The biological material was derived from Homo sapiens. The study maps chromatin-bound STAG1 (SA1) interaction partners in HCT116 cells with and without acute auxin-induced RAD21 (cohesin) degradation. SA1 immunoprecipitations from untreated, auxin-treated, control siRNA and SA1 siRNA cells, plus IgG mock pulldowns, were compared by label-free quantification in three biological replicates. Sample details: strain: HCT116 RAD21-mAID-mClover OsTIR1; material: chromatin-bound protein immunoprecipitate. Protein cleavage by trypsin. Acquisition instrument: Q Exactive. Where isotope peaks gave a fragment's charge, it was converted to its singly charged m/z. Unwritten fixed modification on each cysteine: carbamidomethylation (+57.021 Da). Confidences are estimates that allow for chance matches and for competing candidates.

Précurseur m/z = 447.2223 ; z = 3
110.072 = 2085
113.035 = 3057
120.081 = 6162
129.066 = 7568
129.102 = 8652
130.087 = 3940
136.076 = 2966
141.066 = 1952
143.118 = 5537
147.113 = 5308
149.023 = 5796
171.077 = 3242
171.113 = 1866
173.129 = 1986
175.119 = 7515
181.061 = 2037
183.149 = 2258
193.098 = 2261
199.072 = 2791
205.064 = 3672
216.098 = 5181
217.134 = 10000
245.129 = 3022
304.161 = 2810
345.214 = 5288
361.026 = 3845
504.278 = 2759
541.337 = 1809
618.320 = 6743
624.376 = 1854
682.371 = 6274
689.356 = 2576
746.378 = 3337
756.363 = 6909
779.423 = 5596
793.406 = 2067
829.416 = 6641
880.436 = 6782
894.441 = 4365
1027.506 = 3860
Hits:
* TNPFSSSTNKEK: 90%
Elemental formula: C56H90N16O22 | Monoisotopic mass: 1338.6416 Da | Mass error: +2.6 ppm | Matched intensity: 26% | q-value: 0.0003 | Protein: Protein SDA1 homolog (SDAD1, Q9NVU7) | Position in protein: 634-645 | Precursor neutral mass: 1338.645 Da
Labelled peaks: 120.081: Imm-F | 129.102: y1-H2O | 130.087: y1-NH3 | 147.113: y1 | 199.072: b2-NH3 | 216.098: b2 | 793.406: y7 | 880.436: y8 | 1027.506: y9